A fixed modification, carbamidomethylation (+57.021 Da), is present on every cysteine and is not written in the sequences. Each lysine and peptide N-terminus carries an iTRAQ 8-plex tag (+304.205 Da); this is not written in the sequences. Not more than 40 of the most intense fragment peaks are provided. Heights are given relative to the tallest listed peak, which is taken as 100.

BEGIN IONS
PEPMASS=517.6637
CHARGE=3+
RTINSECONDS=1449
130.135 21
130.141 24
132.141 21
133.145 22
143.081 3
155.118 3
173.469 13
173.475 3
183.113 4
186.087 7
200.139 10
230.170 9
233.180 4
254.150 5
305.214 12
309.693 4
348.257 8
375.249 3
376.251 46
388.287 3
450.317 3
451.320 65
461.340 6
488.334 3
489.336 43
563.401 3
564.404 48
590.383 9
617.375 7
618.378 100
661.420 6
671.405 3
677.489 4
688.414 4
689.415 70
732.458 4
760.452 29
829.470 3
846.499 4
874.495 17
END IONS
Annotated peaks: 451.320 = y1, 564.404 = y2, 677.489 = y3, 376.251 = b1, 489.336 = b2, 618.378 = b3, 689.415 = b4, 760.452 = b5, 874.495 = b6, 671.405 = b4-H2O, 348.257 = a1, 461.340 = a2, 590.383 = a3, 661.420 = a4, 732.458 = a5, 846.499 = a6, 143.081 = int. AA, 186.087 = int. AN, 305.214 = intact tag
Peptide call: ALEAANIIK
Confidence: very high, 99%
PTMs: only the fixed ones | Mass error: +2.6 ppm | Matched intensity: 74% | Protein: Peptidyl-prolyl cis-trans isomerase CYP7 (CPR7, P47103) | Residues whose order the peaks leave open: none

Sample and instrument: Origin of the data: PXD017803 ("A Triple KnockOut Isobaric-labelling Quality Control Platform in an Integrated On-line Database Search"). This sample is of Saccharomyces cerevisiae origin. Yeast digests labelled with TMTpro following the SL-TMT protocol; analysed on Orbitrap Fusion/Fusion Lumos by real-time search SPS-MS3 or high-resolution MS2. Peptides were produced with trypsin as the protease. Note that fragmentation was by HCD.